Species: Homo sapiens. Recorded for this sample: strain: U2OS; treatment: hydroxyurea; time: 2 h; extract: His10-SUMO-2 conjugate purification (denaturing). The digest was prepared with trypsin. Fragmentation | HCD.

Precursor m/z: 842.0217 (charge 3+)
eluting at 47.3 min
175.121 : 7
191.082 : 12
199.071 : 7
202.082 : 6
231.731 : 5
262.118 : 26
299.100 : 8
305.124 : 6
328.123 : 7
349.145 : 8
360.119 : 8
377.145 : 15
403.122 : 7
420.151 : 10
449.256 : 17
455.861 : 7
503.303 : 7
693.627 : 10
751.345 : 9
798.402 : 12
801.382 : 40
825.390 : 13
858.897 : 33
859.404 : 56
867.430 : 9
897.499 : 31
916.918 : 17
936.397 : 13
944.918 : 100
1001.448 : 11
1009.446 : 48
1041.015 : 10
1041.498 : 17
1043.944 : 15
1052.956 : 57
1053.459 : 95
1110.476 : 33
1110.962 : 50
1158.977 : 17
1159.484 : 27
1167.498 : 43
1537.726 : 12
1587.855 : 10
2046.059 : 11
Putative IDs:
* (+43.01)-FNDSEGDDTEETEDYRQFRK	90%
Modified residues: carbamylation on the N-terminus
Theoretical neutral mass: 2523.0422 Da
Mass error: +0.4 ppm
Protein: Bcl-2-associated transcription factor 1 (BCLAF1, Q9NYF8)
Position in protein: 394-413
Species: Homo sapiens
Precursor neutral mass: 2523.043 Da
Identified fragments: 191.08 b1, 305.12 b2, 403.12 b3-NH3, 420.15 b3, 449.26 y6²⁺, 801.38 y12²⁺, 858.90 y13²⁺, 859.40 y13²⁺ isotope, 897.50 y6, 936.40 y15-NH3²⁺, 944.92 y15²⁺, 1009.45 y16²⁺, 1043.94 y17-H2O²⁺, 1052.96 y17²⁺, 1053.46 y17²⁺ isotope, 1110.48 y18²⁺, 1158.98 y19-NH3²⁺, 1159.48 y19-NH3²⁺ isotope, 1167.50 y19²⁺